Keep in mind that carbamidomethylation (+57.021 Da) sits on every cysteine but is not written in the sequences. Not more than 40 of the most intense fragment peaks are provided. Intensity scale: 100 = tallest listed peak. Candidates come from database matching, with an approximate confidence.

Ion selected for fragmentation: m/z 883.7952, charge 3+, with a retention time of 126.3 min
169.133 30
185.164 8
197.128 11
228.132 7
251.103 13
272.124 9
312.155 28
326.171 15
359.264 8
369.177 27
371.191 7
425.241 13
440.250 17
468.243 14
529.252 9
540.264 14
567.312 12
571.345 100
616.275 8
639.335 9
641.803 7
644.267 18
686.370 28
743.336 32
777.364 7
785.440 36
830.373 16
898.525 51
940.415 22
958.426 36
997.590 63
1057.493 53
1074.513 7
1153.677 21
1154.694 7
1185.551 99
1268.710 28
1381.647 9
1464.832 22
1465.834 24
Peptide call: DYIDHVSQVQPVDGVVLVDPDLVK
Confidence: secure, 99%
PTMs: none; Molecular formula: C119H189N29O39; Calculated mass: 2648.3697 Da; Precursor mass error: -2.3 ppm; Intensity explained: 93%; Species: Homo sapiens; Observed mass: 2648.364 Da; Residues the ladder does not order: D1-H5, P20-D21, L22-K24
Peak labels:
mz,ion
169.133,internal-PV-CO
197.128,internal-PV
228.132,internal-QV
251.103,a2
272.124,internal-VDG
312.155,internal-PVD
326.171,internal-PDL
359.264,y3
369.177,internal-PVDG
371.191,internal-VDGV
425.241,internal-LVDP
468.243,internal-PVDGV
529.252,b9++
567.312,internal-PVDGVV
571.345,y5
616.275,a5
641.803,b11++
644.267,b5
686.370,y6
743.336,b6
777.364,b14++
785.440,y7
830.373,b7
898.525,y8
940.415,b8-H2O
958.426,b8
997.590,y9
1057.493,b9
1153.677,y11
1185.551,b10
1268.710,y12
1464.832,y14
1465.834,y14 M+1

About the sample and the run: Sample organism: Homo sapiens. The sample: material: retinal pigment epithelium, organelle-enriched fraction; clinical group: early AMD (Minnesota Grading System stage 2). The peptides result from digestion with trypsin. What were the spectra measured on? Orbitrap Fusion Lumos.